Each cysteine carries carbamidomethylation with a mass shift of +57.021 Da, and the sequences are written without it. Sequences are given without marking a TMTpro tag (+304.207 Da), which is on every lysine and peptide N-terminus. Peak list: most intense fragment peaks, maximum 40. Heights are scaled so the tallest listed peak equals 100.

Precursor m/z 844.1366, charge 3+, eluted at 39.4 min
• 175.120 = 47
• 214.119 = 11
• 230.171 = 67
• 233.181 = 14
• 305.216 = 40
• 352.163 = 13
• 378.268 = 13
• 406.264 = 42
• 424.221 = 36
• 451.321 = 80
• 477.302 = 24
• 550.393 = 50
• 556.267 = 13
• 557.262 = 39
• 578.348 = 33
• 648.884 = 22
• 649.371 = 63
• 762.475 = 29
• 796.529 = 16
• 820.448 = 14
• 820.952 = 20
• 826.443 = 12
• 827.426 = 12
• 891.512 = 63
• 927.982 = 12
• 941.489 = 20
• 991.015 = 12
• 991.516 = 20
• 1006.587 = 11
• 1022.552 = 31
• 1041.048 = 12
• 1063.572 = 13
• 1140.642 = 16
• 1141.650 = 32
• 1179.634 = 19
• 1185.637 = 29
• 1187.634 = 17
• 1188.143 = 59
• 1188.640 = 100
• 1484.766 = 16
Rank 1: TATALEMPDRENTFVVK [confident]
Elemental formula: C99[13C]14H186N24[15N]4O34S
Calculated monoisotopic mass: 2529.3758 Da
Intensity explained: 44%
Bonds covered: 11 of 16
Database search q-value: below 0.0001
Protein match: SH2B adapter protein 1 (Sh2b1, Q91ZM2)
Precursor neutral mass: 2529.388 Da
Residues whose order the peaks leave open: A4-L5, P8-D9, E11-T13, F14-V15
Interpreted peaks: 451.321 = y1 | 891.512 = b6 | 550.393 = y2 | 406.264 = b1 | 305.216 = whole tag | 578.348 = b3 | 1022.552 = b7 | 762.475 = b5 | 477.302 = b2 | 648.884 = y8(2+) | 991.516 = b15(2+) iso1 | 820.952 = y11(2+) iso1 | 1140.642 = y7 | 796.529 = y4 | 820.448 = y11(2+) | 378.268 = a1 | 991.015 = b15(2+)

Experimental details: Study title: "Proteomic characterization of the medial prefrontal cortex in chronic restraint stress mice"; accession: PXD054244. The biological material was derived from Mus musculus. The sample: material: medial prefrontal cortex. Cleaved with trypsin. MS instrument: Orbitrap Fusion Lumos.